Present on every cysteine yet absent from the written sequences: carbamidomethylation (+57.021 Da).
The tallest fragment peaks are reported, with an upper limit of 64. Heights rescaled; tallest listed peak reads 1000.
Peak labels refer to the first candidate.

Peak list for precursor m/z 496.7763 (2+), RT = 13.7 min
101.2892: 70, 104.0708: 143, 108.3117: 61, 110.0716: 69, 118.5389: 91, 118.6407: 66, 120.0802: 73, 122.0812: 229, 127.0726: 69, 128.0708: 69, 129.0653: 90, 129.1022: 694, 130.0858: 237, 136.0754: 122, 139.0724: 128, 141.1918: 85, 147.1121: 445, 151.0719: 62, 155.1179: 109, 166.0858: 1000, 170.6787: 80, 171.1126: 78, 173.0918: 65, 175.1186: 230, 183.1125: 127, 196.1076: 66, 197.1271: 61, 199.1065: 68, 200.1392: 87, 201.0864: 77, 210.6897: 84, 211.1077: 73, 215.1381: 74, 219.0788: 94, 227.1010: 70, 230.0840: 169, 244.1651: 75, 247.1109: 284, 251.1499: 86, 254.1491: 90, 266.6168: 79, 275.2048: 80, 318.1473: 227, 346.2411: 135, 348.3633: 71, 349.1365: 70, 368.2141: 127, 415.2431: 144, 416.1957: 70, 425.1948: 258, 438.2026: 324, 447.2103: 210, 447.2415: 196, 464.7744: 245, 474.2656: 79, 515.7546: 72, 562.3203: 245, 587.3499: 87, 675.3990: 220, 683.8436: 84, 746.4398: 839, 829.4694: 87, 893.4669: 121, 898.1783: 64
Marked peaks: 129.1022 = y_1-H2O, 130.0858 = y_1-NH3, 147.1121 = y_1, 183.1125 = b_2-CH4SO, 247.1109 = b_2, 254.1491 = b_3-CH4SO, 275.2048 = y_2, 318.1473 = b_3, 346.2411 = y_3, 415.2431 = y_8-CH4SO++, 447.2415 = y_8++, 464.7744 = precursor-CH4SO++, 562.3203 = y_5, 675.3990 = y_6, 746.4398 = y_7, 829.4694 = y_8-CH4SO, 893.4669 = y_8
Assignment: VM(+15.99)ALTDAKK
Confidence: firm
Close rivals: -
Mods: oxidation on M2 | Molecular formula: C42H77N11O14S | Calculated monoisotopic mass: 991.5372 Da | Precursor error: +0.8 ppm | Matched intensity: 44% | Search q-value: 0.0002

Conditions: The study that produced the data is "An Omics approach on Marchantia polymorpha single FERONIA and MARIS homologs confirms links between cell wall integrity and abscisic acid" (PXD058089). Sample organism: Marchantia polymorpha. Proteins were digested with trypsin. Spectra were recorded on Q Exactive Plus using HCD fragmentation.